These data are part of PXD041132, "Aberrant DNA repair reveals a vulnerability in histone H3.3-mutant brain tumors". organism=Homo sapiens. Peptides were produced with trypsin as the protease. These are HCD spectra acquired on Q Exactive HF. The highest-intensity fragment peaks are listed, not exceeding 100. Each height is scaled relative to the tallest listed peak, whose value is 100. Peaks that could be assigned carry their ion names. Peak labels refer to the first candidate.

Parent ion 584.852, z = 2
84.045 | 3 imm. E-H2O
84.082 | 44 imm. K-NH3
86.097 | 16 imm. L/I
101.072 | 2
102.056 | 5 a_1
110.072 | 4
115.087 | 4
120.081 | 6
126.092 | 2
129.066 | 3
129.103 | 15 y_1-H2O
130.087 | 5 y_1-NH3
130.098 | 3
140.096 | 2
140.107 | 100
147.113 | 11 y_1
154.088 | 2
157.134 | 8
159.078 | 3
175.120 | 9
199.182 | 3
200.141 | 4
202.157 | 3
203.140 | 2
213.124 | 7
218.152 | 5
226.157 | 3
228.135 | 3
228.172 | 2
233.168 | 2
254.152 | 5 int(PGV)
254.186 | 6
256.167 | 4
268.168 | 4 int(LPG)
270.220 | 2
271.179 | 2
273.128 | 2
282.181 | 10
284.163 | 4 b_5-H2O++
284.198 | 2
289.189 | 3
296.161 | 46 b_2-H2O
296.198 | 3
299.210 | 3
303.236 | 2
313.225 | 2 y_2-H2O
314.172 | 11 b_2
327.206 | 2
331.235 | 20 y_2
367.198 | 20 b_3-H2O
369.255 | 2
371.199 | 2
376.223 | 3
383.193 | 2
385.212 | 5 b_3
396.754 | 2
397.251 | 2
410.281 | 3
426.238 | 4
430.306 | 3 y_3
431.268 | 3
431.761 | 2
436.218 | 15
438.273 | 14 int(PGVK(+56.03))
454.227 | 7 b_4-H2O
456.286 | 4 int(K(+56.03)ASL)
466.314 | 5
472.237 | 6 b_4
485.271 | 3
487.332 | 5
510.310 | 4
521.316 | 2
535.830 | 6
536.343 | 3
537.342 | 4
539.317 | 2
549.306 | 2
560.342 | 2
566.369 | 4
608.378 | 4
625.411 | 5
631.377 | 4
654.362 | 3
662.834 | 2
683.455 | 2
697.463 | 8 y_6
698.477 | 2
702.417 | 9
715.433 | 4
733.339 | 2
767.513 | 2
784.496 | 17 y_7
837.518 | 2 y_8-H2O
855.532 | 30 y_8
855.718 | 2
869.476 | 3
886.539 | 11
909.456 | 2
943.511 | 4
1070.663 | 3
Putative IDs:
1) EK(+56.03)ASLPGVK(+56.03)K (very likely, 90%)
PTMs: propionylation on K2 and propionylation on K9
Elemental formula: C53H93N13O16
Theoretical neutral mass: 1167.6863 Da
Explained intensity: 46%
Cleavages seen: 6 of 9
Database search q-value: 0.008
Protein: Elongation factor 1-beta (EEF1B2, P24534)
Position in protein: 65-74
Observed mass: 1167.689 Da
Residues whose order the peaks leave open: E1-K2, L5-G7